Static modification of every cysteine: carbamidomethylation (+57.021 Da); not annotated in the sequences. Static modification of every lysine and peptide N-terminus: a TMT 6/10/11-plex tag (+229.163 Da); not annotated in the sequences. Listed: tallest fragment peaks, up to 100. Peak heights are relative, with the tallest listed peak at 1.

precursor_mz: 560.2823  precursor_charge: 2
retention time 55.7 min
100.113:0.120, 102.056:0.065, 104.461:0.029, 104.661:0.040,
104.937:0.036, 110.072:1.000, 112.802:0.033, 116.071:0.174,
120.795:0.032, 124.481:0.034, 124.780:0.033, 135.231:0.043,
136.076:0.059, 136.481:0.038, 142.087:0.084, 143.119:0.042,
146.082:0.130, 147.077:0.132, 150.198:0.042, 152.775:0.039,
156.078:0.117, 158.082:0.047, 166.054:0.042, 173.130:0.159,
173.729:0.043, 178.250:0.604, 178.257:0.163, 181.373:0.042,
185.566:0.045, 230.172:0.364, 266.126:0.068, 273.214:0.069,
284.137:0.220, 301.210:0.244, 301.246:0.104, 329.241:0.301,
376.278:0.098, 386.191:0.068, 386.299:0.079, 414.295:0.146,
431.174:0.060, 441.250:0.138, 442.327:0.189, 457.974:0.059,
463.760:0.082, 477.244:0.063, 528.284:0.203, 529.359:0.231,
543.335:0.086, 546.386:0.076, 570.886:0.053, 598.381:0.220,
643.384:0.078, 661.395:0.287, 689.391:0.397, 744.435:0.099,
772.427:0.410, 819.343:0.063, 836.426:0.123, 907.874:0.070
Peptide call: VLSCM(+15.99)HQ 99%
Modifications: oxidation on M5 | Chemical formula: C43[13C]4H79N12[15N]O14S2 | Calculated mass: 1118.5415 Da | Matched intensity: 50% | From protein: ATP-dependent RNA helicase CshA (Dhaf_3118, B8G080) | Location: 508-514 | Organism: Desulfitobacterium hafniense | Neutral mass: 1118.550 Da | Termini: one end was not made by the enzyme
Ions assigned: 110.07 immonium H | 147.08 y1 | 230.17 whole tag | 266.13 y2-H2O | 284.14 y2 | 301.25 a1 | 329.24 b1 | 431.17 y3 | 442.33 b2 | 528.28 precursor-CH4SO^2 | 529.36 b3 | 661.40 a4 | 689.39 b4 | 772.43 b5-CH4SO | 836.43 b5

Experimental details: Species sampled: Desulfitobacterium hafniense DCB-2. Recorded for this sample: strain: DCB-2; material: cells; extract: OFF-Gel peptide fraction; fraction: 10. The digestion used trypsin. Acquisition details: instrument Orbitrap Fusion Lumos, fragmentation HCD.